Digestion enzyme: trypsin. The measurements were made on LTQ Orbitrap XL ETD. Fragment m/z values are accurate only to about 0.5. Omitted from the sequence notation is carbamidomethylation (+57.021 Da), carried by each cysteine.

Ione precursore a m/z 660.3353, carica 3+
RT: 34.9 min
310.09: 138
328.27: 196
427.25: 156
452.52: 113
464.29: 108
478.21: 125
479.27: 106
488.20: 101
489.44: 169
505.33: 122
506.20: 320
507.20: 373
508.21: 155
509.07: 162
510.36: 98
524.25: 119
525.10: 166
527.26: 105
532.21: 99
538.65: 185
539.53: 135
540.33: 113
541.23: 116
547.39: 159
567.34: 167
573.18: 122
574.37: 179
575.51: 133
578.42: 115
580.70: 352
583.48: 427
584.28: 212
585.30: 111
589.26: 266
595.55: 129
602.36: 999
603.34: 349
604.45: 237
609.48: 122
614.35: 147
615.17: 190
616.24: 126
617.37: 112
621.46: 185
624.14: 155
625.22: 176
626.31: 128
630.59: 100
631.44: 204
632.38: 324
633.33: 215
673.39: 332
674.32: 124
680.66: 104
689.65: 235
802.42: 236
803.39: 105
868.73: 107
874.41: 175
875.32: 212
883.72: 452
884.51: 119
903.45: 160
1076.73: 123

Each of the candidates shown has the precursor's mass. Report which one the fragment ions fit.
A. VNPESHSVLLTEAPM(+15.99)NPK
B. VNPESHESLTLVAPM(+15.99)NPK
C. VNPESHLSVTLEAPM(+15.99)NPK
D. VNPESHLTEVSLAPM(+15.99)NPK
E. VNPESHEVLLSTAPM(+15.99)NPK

Chosen: A (VNPESHSVLLTEAPM(+15.99)NPK). b and y ions matched: 15 for A, 9 for B, 10 for C, 7 for D and 9 for E.

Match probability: 0.98
Fragment ions:
m/z 602.36: y5
m/z 883.72: y16^2
m/z 603.34: y5 M+1
m/z 673.39: y6
m/z 802.42: y7
m/z 689.65: b13^2
m/z 615.17: y11^2
m/z 509.07: y9^2
m/z 903.45: y8
m/z 674.32: y6 M+1
m/z 1076.73: b10
m/z 505.33: y4
m/z 868.73: b16^2
m/z 803.39: y7 M+1
m/z 527.26: b5